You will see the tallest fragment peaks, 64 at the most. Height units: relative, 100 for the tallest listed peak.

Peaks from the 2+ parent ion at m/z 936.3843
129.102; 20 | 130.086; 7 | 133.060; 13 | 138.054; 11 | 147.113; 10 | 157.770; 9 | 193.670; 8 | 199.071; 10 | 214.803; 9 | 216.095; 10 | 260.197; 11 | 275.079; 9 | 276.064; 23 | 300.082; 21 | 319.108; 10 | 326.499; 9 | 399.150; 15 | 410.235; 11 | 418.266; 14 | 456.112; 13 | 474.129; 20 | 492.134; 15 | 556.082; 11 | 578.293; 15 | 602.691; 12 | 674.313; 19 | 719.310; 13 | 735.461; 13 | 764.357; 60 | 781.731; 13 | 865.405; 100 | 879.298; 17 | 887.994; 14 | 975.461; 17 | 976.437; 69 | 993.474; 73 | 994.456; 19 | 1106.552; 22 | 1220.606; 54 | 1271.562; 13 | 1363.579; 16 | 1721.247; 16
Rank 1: DC(cam)DTC(cam)NIQTGEC(cam)SAIK
Confidence: 99%
Formula: C71H118N22O31S3 | Calculated monoisotopic mass: 1870.7495 Da | Precursor error: +2.4 ppm | Matched intensity: 68% | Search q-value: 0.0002 | Organism: Mytilus edulis | Neutral mass: 1870.754 Da | Order not fixed by the main ion series: D1-C2, D3-T4, G10-E11, S13-A14
Interpreted peaks: 129.102: y1-H2O+, 130.086: y1-NH3+, 147.113: y1+, 260.197: y2+, 275.079: int. C(cam)N, 276.064: b2+, 319.108: int. C(cam)SA, 418.266: y4+, 474.129: b4-H2O+, 492.134: b4+, 578.293: y5+, 764.357: y7+, 865.405: y8+, 879.298: b7+, 975.461: y9-H2O+, 976.437: y9-NH3+, 993.474: y9+, 1106.552: y10+, 1220.606: y11+, 1363.579: y12-NH3+

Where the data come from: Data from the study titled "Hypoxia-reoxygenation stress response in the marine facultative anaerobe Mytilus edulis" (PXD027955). The sample was taken from Mytilus edulis. Recorded for this sample: material: digestive gland mitochondria; extract: phosphoprotein enrichment; treatment: hypoxia-reoxygenation (10 min anoxia, 15 min reoxygenation). Protein digestion was performed with trypsin. Acquisition instrument: Q Exactive.